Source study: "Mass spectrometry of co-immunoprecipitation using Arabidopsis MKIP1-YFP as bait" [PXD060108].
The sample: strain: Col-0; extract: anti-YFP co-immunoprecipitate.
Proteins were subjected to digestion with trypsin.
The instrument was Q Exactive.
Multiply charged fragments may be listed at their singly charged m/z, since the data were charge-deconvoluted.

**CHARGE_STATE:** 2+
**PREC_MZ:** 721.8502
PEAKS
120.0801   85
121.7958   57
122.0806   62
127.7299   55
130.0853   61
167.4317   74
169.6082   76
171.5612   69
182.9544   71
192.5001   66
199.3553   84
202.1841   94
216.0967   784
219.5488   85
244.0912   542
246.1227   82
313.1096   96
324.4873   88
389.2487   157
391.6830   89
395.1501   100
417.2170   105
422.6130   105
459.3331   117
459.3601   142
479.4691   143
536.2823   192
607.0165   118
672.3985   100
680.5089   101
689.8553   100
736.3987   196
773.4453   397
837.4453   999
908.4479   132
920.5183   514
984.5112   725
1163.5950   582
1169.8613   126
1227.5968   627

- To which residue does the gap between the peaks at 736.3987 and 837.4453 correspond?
  The step is 101.0466; threonine (T) has residue mass 101.0477 and matches it.

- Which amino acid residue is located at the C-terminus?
  R, arginine.

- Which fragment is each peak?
  y7 (837.4453); b2 (216.0967); y8 (984.5112); y10 (1227.5968); y10-CH4SO (1163.5950); int. NE (244.0912); y8-CH4SO (920.5183); y7-CH4SO (773.4453); y6 (736.3987); y4 (536.2823); y3 (389.2487); y6-CH4SO (672.3985); b3-NH3 (313.1096); imm(F) (120.0801)

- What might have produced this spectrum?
  * SQNEFTSIM(ox)LTR (99%)

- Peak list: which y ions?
  y3, y4, y6, y7, y8 and y10.

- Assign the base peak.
  Ion y7 is the peak at m/z 837.4453: the last 7 residues (TSIMLTR), charge 1+.

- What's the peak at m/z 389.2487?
  The ion at m/z 389.2487 is y3, corresponding to the last 3 residues (LTR), charge 1+.